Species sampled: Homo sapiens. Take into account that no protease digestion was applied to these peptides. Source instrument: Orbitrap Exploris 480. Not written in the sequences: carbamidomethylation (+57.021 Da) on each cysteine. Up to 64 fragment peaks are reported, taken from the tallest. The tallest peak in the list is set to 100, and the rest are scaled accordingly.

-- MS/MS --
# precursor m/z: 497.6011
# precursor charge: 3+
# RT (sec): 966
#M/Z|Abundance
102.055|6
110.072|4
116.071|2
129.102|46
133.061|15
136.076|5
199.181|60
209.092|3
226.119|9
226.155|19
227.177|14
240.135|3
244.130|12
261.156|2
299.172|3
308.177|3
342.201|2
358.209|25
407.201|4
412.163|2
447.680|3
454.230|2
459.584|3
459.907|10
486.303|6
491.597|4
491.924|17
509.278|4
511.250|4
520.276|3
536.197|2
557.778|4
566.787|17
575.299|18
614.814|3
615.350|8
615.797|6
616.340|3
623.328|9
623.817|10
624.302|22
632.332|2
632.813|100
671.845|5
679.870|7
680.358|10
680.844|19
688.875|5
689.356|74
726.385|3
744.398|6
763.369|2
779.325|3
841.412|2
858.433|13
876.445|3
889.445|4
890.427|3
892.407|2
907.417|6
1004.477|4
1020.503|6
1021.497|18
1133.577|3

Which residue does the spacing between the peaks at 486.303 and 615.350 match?
Delta = 129.047; match: glutamate (E) (residue mass 129.043).

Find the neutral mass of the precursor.
By the relation M = (m/z − 1.00728) × 3, M is 1489.781 Da.

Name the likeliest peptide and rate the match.
* LLDKYNEEKPKN | 0.99

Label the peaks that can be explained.
102.055 [imm. E], 133.061 [y(1)], 136.076 [imm. Y], 199.181 [a(2)], 226.155 [internal-KP], 227.177 [b(2)], 244.130 [y(2)-NH3], 261.156 [y(2)], 299.172 [y(5)-H2O++], 308.177 [y(5)++], 342.201 [b(3)], 358.209 [y(3)], 459.907 [y(11)+++], 486.303 [y(4)], 491.597 [precursor-H2O+++], 491.924 [precursor-NH3+++], 511.250 [y(8)++], 520.276 [internal-LDKY], 536.197 [internal-YNEE], 566.787 [y(9)-NH3++], 575.299 [y(9)++], 615.350 [y(5)], 616.340 [b(5)-NH3], 624.302 [y(10)-NH3++], 632.813 [y(10)++], 679.870 [b(11)++], 680.844 [y(11)-NH3++], 689.356 [y(11)++], 726.385 [y(6)-H2O], 841.412 [y(7)-NH3], 858.433 [y(7)], 876.445 [b(7)], 1004.477 [y(8)-NH3], 1021.497 [y(8)], 1133.577 [b(9)]